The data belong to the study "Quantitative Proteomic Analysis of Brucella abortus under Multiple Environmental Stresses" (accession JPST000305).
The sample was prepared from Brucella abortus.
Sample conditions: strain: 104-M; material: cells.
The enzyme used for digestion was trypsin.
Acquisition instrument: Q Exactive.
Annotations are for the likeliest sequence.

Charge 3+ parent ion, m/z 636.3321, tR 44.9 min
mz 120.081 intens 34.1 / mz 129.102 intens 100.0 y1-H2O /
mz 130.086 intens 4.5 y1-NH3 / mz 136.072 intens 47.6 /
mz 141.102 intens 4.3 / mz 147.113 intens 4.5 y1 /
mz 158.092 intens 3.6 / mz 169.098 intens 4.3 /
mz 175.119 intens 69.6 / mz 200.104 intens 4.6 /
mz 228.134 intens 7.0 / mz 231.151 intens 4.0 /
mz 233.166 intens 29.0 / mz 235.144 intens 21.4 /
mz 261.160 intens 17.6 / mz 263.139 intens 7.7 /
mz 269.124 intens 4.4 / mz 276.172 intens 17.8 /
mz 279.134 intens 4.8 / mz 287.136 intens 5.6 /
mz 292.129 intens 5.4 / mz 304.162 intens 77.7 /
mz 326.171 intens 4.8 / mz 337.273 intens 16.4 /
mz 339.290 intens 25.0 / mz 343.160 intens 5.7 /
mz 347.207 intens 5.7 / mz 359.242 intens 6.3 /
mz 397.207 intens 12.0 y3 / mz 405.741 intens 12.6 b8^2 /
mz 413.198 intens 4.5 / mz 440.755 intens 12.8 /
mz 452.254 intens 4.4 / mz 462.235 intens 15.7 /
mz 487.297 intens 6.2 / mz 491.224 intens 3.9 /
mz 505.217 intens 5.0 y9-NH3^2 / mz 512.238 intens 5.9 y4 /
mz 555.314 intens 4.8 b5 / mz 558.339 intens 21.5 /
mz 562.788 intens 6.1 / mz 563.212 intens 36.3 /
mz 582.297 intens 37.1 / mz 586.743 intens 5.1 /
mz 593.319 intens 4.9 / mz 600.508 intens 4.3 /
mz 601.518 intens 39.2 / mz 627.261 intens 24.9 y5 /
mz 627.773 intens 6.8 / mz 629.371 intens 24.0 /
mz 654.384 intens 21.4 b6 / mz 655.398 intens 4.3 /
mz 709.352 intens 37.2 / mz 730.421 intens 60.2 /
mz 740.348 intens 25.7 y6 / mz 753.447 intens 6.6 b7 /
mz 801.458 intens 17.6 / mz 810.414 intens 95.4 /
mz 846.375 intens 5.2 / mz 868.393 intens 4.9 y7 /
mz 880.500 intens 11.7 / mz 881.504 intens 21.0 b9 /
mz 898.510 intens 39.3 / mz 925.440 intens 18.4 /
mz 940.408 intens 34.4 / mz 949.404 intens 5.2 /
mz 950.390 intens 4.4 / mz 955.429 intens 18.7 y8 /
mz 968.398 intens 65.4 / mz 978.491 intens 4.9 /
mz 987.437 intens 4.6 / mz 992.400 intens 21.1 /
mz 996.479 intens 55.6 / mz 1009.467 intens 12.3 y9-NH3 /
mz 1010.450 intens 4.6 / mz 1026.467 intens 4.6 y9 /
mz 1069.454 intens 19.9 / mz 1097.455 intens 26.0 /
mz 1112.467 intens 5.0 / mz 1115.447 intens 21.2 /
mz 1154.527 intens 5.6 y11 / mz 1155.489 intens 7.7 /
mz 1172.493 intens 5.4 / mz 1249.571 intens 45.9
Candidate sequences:
- KISPEVVGAASQIDDYSK, probability 90%
Bonds covered: 12 of 17
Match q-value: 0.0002
Organism: Brucella abortus
Precursor neutral mass: 1905.974 Da
Looks chimeric with: FIYQSAQGNPATAAQIAR (3+), giving y1 at 175.12, b2 at 261.16, y3 at 359.24, y4 at 487.30, y6 at 629.37, y7 at 730.42, y8 at 801.46, y9 at 898.51